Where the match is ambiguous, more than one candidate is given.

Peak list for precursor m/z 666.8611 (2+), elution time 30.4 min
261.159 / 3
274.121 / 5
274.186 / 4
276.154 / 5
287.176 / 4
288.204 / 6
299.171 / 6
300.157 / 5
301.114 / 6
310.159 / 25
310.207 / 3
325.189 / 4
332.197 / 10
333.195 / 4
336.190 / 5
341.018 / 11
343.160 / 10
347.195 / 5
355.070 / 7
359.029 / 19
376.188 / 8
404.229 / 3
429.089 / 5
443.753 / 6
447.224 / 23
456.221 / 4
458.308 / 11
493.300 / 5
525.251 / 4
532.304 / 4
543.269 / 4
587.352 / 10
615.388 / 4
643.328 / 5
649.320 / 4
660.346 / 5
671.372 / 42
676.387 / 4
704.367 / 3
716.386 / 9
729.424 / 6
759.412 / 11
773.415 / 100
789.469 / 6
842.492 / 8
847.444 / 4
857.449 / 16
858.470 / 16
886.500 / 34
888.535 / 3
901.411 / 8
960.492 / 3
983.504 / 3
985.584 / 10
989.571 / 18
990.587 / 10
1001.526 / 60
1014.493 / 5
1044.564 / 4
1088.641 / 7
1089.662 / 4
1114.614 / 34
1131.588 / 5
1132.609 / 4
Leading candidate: AFLDIGEEGLIR (99%)
Mods: none | Formula: C60H97N15O19 | Explained intensity: 46% | Bonds covered: 8 of 11 | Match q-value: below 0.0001 | Observed mass: 1331.708 Da
Annotation:
261.16 → internal FL
288.20 → y2
300.16 → internal IGE
332.20 → b3
376.19 → internal FLD
443.75 → y8(2+)
447.22 → b4
458.31 → y4
587.35 → y5
716.39 → y6
773.42 → y7
886.50 → y8
1001.53 → y9
1114.61 → y10
Likely also present: MKADPATADIPVIIISSEK/3 at m/z 667.03, with y2 276.15, y6 676.39, y7 789.47, y8 888.54, b9 901.41, b10 1014.49

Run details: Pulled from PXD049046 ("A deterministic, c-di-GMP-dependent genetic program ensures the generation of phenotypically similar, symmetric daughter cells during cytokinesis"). The sample was prepared from Myxococcus xanthus. The sample: material: cells; treatment: biotin 100 µM and cephalexin 35 µg/ml; time: 4 h; medium: 1% CTT liquid medium; extract: streptavidin enrichment of biotinylated proteins, on-bead tryptic digest. The protease here was trypsin. Instrument = Orbitrap Exploris 480; fragmentation = HCD.